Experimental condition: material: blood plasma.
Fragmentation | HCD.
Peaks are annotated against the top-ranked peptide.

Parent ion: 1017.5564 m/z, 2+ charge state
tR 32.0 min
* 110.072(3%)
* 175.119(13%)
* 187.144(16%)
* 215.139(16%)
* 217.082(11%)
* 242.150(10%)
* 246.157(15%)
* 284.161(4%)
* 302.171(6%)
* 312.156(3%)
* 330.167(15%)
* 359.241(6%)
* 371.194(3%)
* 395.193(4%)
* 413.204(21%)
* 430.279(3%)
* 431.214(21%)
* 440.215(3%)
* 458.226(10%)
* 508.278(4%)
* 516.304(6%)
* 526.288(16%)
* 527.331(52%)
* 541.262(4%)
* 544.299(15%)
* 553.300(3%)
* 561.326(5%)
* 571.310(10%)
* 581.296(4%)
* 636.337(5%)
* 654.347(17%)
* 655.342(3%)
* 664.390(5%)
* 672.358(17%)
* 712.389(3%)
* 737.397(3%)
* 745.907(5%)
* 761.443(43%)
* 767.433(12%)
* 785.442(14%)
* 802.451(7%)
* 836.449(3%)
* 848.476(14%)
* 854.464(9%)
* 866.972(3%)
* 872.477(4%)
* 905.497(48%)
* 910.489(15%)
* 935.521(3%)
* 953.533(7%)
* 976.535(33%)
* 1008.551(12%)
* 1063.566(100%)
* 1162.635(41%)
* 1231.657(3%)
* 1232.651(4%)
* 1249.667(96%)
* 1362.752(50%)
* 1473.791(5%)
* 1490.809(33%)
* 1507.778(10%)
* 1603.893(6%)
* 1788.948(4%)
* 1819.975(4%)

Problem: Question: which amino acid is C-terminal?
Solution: Arginine, symbol R.

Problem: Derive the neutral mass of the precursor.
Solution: 2033.098 Da, where the mass equals 2 times (m/z − 1.00728).

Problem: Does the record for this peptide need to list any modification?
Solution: No, nothing to report.

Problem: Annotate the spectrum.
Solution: y1 +R (175.119), y2 +A (246.157), y3 +I (359.241), y4 +A (430.279), y5 +P (527.331), y6 +H (664.390), y7 +P (761.443), y8 +S (848.476), y9 +G (905.497), y10 +A (976.535), y11 +S (1063.566), y12 +V (1162.635), y13 +S (1249.667), y14 +L (1362.752), y15 +Q (1490.809), y15²⁺ (745.907), y16 +L (1603.893), y16²⁺ (802.451), y17²⁺ +E (866.972), y18 +S (1819.975), y18²⁺ (910.489), b2 +TI (215.139), b3 +S (302.171), b4 +E (431.214), b5 +L (544.299), b6 +Q (672.358), b7 +L (785.442), b8 +S (872.477), b15 (1507.778), b18 +PAI (1788.948), y13-H2O (1231.657), y13-NH3 (1232.651), y15-NH3 (1473.791), y15-NH3²⁺ (737.397), b3-H2O (284.161), b4-H2O (413.204), b5-H2O (526.288), b6-H2O (654.347), b7-H2O (767.433), b8-H2O (854.464), b9-H2O (953.533), a2 (187.144), a5 (516.304), prec-H2O²⁺ (1008.551), internal SE (217.082), internal LQ (242.150), internal ISE-H2O (312.156), internal ISE (330.167), internal ELQ (371.194), internal SELQ (458.226), imm(H) (110.072)

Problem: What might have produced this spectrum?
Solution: TISELQLSVSAGSPHPAIAR - 99%

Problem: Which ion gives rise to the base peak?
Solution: The peak at m/z 1063.566 belongs to y11, i.e. the last 11 residues (SAGSPHPAIAR), charge 1+.

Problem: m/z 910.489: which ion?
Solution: For m/z 910.489, the assignment is y18²⁺: the last 18 residues (SELQLSVSAGSPHPAIAR), charge 2+.